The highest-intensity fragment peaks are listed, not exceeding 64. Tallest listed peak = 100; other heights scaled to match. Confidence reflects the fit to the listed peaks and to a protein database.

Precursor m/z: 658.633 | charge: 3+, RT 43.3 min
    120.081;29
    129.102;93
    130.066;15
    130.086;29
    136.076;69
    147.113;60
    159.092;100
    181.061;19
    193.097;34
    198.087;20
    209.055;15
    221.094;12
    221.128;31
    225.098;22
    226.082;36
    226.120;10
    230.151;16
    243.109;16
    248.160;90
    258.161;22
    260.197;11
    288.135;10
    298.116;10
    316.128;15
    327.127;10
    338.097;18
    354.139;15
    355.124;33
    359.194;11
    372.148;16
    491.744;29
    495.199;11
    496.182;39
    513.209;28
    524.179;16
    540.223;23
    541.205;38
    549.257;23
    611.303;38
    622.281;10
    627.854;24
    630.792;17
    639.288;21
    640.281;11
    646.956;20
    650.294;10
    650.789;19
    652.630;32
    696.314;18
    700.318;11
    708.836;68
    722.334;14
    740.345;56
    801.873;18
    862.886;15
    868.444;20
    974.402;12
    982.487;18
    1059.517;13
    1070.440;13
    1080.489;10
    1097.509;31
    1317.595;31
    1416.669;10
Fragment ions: y1 at 147.11, y2 at 248.16, y5 at 611.30, y6 at 740.35, y7 at 868.44, y8 at 982.49, y8²⁺ at 491.74, y9 at 1097.51, y9²⁺ at 549.26, y10²⁺ at 630.79, y11 at 1317.60, y12 at 1416.67, y12²⁺ at 708.84, y13²⁺ at 801.87, b2 at 243.11, b3 at 372.15, y1-H2O at 129.10, y1-NH3 at 130.09, y2-H2O at 230.15, y3-H2O at 359.19, y6-H2O at 722.33, y9-NH3 at 1080.49, y10-NH3²⁺ at 622.28, y11-H2O²⁺ at 650.29, y11-NH3²⁺ at 650.79, y12-NH3²⁺ at 700.32, b2-H2O at 225.10, b2-NH3 at 226.08, b3-H2O at 354.14, b3-NH3 at 355.12, b4-H2O at 540.22, b4-NH3 at 541.21, b5-H2O at 639.29, b5-NH3 at 640.28, b6-H2O at 696.31, b8-H2O at 974.40, p-H2O³⁺ at 652.63, int(GY-CO) at 193.10, int(GY) at 221.09, int(EW-CO) at 288.14, int(EW-H2O) at 298.12, int(EW) at 316.13, immonium F at 120.08, immonium Y at 136.08, immonium W at 159.09
Top candidate: QNEWVGYDNKESFETK
Confidence in the match: very strong, 99%
Calculated monoisotopic mass: 1972.8803 Da
Matched intensity: 79%
Bonds covered: 12 of 15
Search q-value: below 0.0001
Observed mass: 1972.877 Da

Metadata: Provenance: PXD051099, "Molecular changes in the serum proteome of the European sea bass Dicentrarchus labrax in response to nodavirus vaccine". The sample is from Dicentrarchus labrax. Experimental condition: material: blood serum. Enzymatic digestion was performed using trypsin. Mass spectrometer used: Orbitrap Exploris 480.